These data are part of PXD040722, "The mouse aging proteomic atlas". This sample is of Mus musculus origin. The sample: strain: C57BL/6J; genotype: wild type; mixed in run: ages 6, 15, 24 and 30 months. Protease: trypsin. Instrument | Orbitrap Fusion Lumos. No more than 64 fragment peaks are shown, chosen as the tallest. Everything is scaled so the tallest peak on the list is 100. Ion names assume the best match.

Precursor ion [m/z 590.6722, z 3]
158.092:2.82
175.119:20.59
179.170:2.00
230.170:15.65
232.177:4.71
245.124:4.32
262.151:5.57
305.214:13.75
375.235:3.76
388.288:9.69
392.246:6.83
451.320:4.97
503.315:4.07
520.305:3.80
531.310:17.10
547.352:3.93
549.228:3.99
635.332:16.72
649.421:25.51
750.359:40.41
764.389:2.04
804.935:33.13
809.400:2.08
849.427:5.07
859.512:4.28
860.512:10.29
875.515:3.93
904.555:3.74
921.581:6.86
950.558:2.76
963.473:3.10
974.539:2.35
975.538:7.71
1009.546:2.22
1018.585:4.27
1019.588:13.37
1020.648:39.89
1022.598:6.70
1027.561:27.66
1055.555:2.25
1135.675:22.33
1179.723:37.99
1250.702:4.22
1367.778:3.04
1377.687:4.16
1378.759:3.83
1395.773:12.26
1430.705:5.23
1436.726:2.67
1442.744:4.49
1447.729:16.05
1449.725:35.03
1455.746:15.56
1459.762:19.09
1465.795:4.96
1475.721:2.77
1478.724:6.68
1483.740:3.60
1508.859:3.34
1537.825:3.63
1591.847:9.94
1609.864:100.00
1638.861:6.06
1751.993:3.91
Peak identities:
175.119 y1 +R
262.151 y2 +S
375.235 y3 +I
921.581 y5 +NK[+304.2071]
1020.648 y6 +V
1135.675 y7 +D
1250.702 y8 +D
1378.759 y9 +Q
392.246 b1 +[+304.2071]-S
520.305 b2 +Q
635.332 b3 +D
750.359 b4 +D
849.427 b5 +V
963.473 b6 +N
1395.773 b7 +K[+304.2071]
1508.859 b8 +I
158.092 y1-NH3
245.124 y2-NH3
904.555 y5-NH3
1367.778 a7
305.214 whole tag
Top hit: [+304.2071]-SQDDVNK[+304.2071]ISR (firm)
Modifications: a TMTpro tag on the N-terminus and a TMTpro tag on K7; Chemical formula: C62[13C]14H130N18[15N]4O25; Theoretical neutral mass: 1768.9929 Da; Precursor mass error: +1.1 ppm; Explained intensity: 31%; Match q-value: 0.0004; Protein match: Collagen alpha-1(XIV) chain (Col14a1, Q80X19); Position in protein: 1147-1156; Measured neutral mass: 1768.995 Da